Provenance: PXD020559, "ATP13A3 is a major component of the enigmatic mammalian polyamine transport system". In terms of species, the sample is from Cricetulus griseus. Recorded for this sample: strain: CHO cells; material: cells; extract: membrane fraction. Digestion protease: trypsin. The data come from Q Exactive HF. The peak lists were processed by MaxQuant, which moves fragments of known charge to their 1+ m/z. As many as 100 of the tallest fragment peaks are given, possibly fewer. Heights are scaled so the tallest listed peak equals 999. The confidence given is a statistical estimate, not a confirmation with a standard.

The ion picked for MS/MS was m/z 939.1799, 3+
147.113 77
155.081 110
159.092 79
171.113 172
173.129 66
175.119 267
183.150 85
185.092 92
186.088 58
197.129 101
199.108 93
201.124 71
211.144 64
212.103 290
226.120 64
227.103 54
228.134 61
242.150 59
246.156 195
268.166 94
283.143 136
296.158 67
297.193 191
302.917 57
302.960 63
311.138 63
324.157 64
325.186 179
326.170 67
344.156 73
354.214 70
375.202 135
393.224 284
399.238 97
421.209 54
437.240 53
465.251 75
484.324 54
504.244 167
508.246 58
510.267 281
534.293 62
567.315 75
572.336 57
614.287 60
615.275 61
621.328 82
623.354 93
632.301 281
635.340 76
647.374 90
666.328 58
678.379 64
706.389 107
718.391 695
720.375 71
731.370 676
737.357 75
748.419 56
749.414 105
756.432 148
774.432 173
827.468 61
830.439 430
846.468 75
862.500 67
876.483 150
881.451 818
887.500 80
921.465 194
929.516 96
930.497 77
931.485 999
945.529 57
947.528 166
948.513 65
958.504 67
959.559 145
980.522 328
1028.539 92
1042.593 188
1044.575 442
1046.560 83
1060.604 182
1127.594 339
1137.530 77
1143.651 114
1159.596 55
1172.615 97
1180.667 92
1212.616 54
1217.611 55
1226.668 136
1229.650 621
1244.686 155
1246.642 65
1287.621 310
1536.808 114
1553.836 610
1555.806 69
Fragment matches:
175.119,y1
246.156,y2
375.202,y3
504.244,y4
632.301,y5
731.370,y6
830.439,y7
931.485,y8
1044.575,y9
1229.650,y11
1553.836,y15
199.108,b2
296.158,b3
635.340,b6
748.419,b7
876.483,b8
947.528,b9
1060.604,b10
614.287,y5-H2O
615.275,y5-NH3
1212.616,y11-NH3
720.375,y14-NH3(2+)
1536.808,y15-NH3
929.516,b9-H2O
930.497,b9-NH3
1042.593,b10-H2O
1143.651,b11-H2O
1244.686,b12-H2O
171.113,a2
268.166,a3
155.081,internal-PG
173.129,internal-TV-CO
186.088,internal-GQ
201.124,internal-TV
212.103,internal-PGG
227.103,internal-PE
228.134,internal-VQ
242.150,internal-LQ
324.157,internal-PPE
325.186,internal-PGGL
421.209,internal-PPPE
437.240,internal-PPEL
510.267,internal-PGGLGQ
534.293,internal-PPPEL
647.374,internal-PPPELL
678.379,internal-PPELLQ
Interpretation: TPPPELLQALTTPGGLGQLTVVQEEAR
Est. probability: 99%
Chemical formula: C124H207N33O41
Monoisotopic mass: 2814.5127 Da
Precursor mass error: +1.8 ppm
Intensity explained: 55%
Cleavages seen: 18 of 26
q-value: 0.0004
Precursor neutral mass: 2814.518 Da
Stretches of unproven order: T1-P2, P4-L6, P13-L16, G17-Q18